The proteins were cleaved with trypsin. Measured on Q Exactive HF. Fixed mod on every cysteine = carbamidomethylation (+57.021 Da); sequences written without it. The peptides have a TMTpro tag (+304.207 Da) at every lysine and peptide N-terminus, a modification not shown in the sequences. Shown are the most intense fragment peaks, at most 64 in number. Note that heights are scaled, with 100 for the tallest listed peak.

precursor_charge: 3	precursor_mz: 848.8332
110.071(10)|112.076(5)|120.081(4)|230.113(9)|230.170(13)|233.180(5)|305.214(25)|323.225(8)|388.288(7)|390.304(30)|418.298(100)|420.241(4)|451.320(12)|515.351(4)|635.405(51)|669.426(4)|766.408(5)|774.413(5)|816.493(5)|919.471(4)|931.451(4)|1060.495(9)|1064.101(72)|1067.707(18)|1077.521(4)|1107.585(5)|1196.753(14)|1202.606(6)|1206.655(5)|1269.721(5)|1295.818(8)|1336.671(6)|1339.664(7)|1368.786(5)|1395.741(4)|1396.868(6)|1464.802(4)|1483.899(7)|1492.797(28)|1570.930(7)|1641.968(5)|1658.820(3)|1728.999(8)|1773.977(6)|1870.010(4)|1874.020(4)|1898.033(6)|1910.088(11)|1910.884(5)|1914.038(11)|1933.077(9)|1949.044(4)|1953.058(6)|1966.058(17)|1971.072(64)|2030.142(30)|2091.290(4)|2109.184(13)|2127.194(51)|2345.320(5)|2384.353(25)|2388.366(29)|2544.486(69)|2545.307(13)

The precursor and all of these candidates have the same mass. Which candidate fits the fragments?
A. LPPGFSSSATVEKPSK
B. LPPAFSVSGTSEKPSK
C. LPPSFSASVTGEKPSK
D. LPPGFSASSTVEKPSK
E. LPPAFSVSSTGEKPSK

Answer: D
In terms of matched b and y ions, the counts are 17 for A, 11 for B, 11 for C, 19 for D and 11 for E.

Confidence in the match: confident, 99%
Assigned peaks: [(418.298, "b1"), (1064.101, "y15++"), (2544.486, "parent"), (2127.194, "y15"), (635.405, "y3"), (390.304, "a1"), (2030.142, "y14"), (305.214, "intact tag"), (1067.707, "y4"), (1196.753, "y5"), (2109.184, "y15-H2O"), (451.320, "y1"), (1910.088, "b13"), (1933.077, "y13"), (1295.818, "y6"), (1728.999, "y11"), (1570.930, "y9"), (1483.899, "y8"), (1396.868, "y7"), (816.493, "b5"), (1641.968, "y10"), (515.351, "b2"), (669.426, "b4"), (120.081, "imm. F")]